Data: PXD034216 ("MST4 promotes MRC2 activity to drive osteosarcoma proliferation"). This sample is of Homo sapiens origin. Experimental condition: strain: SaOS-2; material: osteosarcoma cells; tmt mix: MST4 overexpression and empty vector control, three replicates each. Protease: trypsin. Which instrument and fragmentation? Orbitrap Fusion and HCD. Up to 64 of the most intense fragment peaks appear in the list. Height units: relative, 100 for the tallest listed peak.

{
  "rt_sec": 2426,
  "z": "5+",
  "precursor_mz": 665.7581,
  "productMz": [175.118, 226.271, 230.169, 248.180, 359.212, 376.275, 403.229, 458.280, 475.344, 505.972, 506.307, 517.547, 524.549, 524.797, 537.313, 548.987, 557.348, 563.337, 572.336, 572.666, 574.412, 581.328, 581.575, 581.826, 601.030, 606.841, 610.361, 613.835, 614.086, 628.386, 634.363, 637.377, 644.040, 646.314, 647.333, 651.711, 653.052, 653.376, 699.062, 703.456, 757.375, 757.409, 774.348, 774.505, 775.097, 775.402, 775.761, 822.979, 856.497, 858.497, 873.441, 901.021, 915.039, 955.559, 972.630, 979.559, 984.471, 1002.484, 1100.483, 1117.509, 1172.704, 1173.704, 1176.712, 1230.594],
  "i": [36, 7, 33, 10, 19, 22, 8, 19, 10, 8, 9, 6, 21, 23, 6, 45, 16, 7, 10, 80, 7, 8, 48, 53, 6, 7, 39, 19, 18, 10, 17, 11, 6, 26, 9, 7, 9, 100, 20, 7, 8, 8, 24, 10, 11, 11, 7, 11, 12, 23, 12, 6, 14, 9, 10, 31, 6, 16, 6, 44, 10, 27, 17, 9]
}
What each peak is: 175.118 y_1 | 230.169 intact tag | 403.229 y_3 | 505.972 b_7(3+) | 506.307 b_7(3+) isotope | 548.987 b_8(3+) | 572.666 b_9(3+) | 610.361 b_10(3+) | 646.314 y_5 | 653.376 b_11(3+) | 699.062 b_12(3+) | 775.097 b_14(3+) | 822.979 b_8(2+) | 858.497 b_9(2+) | 873.441 y_7 | 915.039 b_10(2+) | 979.559 b_11(2+) | 984.471 y_8-H2O | 1002.484 y_8 | 1100.483 y_9-NH3 | 1117.509 y_9 | 1230.594 y_10
Top candidate: (+229.16)-K(+229.16)GEK(+229.16)EQQEAIEHIDEVQNEIDR
Match probability: 0.99
Modified residues: a TMT 6/10/11-plex tag on the N-terminus, a TMT 6/10/11-plex tag on K1 and a TMT 6/10/11-plex tag on K4
Molecular formula: C133[13C]12H237N36[15N]3O49
Theoretical neutral mass: 3323.7566 Da
Error: -0.7 ppm
Share of listed intensity explained: 50%
Bond coverage: 12 of 21
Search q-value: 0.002
Residues whose order the peaks leave open: K1-Q7, V16-Q17, N18-E19, I20-D21